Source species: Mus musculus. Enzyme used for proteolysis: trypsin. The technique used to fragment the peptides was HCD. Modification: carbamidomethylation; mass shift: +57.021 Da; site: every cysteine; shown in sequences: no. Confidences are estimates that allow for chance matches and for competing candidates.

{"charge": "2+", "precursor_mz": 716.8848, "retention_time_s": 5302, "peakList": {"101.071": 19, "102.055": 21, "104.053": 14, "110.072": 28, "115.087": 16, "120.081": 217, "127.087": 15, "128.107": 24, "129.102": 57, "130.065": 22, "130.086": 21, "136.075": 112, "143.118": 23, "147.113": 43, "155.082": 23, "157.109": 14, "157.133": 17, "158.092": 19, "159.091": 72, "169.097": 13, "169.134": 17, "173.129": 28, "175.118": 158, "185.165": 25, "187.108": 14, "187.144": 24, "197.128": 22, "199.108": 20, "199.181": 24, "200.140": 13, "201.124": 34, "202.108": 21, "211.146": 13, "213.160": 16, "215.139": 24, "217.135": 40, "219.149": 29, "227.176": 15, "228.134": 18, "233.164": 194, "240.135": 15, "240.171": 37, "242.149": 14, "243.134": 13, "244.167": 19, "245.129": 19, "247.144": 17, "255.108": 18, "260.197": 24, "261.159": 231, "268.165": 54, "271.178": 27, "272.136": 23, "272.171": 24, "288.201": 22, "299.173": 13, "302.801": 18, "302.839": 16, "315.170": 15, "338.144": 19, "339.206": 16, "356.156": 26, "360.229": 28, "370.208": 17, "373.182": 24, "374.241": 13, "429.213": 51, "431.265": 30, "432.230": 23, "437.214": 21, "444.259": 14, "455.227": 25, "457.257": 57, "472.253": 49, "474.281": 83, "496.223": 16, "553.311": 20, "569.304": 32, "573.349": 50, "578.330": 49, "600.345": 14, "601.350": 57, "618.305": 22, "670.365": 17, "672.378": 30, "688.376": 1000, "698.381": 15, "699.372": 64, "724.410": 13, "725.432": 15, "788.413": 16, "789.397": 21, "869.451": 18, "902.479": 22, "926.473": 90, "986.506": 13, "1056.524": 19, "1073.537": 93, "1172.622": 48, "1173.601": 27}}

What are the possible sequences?
FLVFGYQFGNIK
ID confidence: 0.99
Other candidates: n/a

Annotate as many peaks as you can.
147.113 [y1], 260.197 [y2], 374.241 [y3], 431.265 [y4], 578.330 [y5], 869.451 [y7], 926.473 [y8], 1073.537 [y9], 261.159 [b2], 360.229 [b3], 129.102 [y1-H2O], 130.086 [y1-NH3], 455.227 [y8-NH3(2+)], 1056.524 [y9-NH3], 233.164 [a2], 496.223 [int. FGYQ], 101.071 [imm. Q], 120.081 [imm. F], 136.075 [imm. Y]

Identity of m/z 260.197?
The m/z 260.197 peak is y2, meaning the last 2 residues (IK), charge 1+.